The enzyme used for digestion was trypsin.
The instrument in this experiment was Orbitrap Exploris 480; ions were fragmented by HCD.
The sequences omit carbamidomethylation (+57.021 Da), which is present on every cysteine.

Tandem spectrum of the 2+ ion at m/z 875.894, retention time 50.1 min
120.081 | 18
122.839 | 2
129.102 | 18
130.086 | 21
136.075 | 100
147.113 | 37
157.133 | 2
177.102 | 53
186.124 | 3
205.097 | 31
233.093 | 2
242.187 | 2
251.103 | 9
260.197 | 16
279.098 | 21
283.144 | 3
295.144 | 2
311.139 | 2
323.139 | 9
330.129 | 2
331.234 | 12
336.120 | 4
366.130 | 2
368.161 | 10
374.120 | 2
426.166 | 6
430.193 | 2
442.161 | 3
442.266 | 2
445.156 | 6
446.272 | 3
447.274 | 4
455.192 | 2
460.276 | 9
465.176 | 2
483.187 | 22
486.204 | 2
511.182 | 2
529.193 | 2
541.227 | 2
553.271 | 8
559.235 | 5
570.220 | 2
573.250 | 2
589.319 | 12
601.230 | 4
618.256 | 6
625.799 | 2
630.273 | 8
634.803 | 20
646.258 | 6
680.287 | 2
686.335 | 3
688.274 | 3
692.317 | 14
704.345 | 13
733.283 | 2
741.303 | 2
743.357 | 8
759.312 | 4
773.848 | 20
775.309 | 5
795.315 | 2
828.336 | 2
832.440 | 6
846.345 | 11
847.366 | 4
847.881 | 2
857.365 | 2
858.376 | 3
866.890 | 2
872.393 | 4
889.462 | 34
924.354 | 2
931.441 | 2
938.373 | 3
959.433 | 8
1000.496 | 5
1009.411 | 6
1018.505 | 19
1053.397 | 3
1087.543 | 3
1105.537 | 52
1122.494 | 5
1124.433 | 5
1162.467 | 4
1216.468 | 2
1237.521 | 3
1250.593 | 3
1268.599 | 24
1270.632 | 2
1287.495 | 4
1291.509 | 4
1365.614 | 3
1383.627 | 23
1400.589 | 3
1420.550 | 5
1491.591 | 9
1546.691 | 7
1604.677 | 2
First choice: GFYDYSEGKDEEAIK
Reliability: 0.99
Alternatives: none
Formula: C78H111N17O29; Theoretical neutral mass: 1749.7734 Da; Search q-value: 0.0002; Observed mass: 1749.773 Da; Stretches of unproven order: G1-F2
Annotated peaks: 120.081 (imm. F) | 129.102 (y1-18) | 130.086 (y1-17) | 136.075 (imm. Y) | 147.113 (y1) | 177.102 (a2) | 186.124 (GK internal) | 205.097 (b2) | 233.093 (YS-18 internal) | 242.187 (y2-18) | 251.103 (YS internal) | 260.197 (y2) | 279.098 (YD internal) | 283.144 (FY-28 internal) | 311.139 (FY internal) | 330.129 (EEA internal) | 331.234 (y3) | 366.130 (DYS internal) | 368.161 (b3) | 374.120 (DEE internal) | 426.166 (FYD internal) | 430.193 (EGKD internal) | 442.161 (YDY internal) | 442.266 (y4-18) | 445.156 (DEEA internal) | 455.192 (a4) | 460.276 (y4) | 465.176 (b4-18) | 483.187 (b4) | 529.193 (YDYS internal) | 553.271 (y10^2) | 589.319 (y5) | 625.799 (y11-18^2) | 634.803 (y11^2) | 686.335 (y6-18) | 692.317 (y12^2) | 704.345 (y6) | 733.283 (b6) | 773.848 (y13^2) | 832.440 (y7) | 866.890 (parent-18^2) | 889.462 (y8) | 1000.496 (y9-18) | 1018.505 (y9) | 1105.537 (y10) | 1162.467 (b10) | 1250.593 (y11-18) | 1268.599 (y11) | 1291.509 (b11) | 1365.614 (y12-18) | 1383.627 (y12) | 1420.550 (b12) | 1491.591 (b13) | 1546.691 (y13) | 1604.677 (b14)